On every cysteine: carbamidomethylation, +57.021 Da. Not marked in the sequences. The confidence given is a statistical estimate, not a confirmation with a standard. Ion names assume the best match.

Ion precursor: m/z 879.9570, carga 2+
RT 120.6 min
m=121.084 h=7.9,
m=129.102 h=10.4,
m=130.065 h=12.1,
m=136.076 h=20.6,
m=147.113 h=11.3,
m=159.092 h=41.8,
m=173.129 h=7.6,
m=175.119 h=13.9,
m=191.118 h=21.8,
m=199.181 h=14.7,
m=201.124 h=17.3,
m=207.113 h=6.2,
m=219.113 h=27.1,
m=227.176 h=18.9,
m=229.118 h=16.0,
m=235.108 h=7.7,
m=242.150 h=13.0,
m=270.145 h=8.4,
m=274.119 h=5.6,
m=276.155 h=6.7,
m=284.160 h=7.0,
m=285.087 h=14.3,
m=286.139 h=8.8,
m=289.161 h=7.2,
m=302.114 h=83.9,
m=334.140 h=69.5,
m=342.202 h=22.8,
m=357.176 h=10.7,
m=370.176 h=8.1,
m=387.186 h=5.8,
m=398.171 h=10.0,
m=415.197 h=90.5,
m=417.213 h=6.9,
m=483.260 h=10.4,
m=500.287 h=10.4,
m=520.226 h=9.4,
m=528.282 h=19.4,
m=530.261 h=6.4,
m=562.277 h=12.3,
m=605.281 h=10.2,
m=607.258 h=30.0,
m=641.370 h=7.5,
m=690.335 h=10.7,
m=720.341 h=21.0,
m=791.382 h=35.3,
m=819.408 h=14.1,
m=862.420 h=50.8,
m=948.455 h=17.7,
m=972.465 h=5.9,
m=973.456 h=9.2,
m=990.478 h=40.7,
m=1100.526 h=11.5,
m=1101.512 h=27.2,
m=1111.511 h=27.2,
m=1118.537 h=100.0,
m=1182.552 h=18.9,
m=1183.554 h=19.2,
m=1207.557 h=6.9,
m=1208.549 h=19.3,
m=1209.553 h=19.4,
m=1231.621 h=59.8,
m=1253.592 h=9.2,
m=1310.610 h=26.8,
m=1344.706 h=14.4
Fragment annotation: 175.119 = y1 +R; 289.161 = y2 +N; 562.277 = y4 +CL; 690.335 = y5 +Q; 791.382 = y6 +T; 862.420 = y7 +A; 990.478 = y8 +Q; 1118.537 = y9 +Q; 1231.621 = y10 +I; 1344.706 = y11 +L; 302.114 = b2 +WD; 415.197 = b3 +L; 528.282 = b4 +L; 641.370 = b5 +I; 972.465 = y8-H2O; 973.456 = y8-NH3; 1100.526 = y9-H2O; 1101.512 = y9-NH3; 274.119 = a2; 500.287 = a4; 199.181 = internal LL-CO; 201.124 = internal DL-CO; 227.176 = internal LL; 229.118 = internal DL; 242.150 = internal IQ; 342.202 = internal DLL; 159.092 = imm W
Likeliest peptide: WDLLIQQATQCLNR
Probability: 0.90
Modifications: only the fixed ones; Precursor error: +6.3 ppm; Cleavages seen: 11 of 13; From protein: Heterogeneous nuclear ribonucleoprotein U-like 1 (hnrnpul1, A0A8P4KHD6); Species: Dicentrarchus labrax

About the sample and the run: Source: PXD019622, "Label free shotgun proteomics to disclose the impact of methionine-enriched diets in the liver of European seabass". This sample is of Dicentrarchus labrax origin. Protein digestion was performed with trypsin. Acquisition instrument: Q Exactive.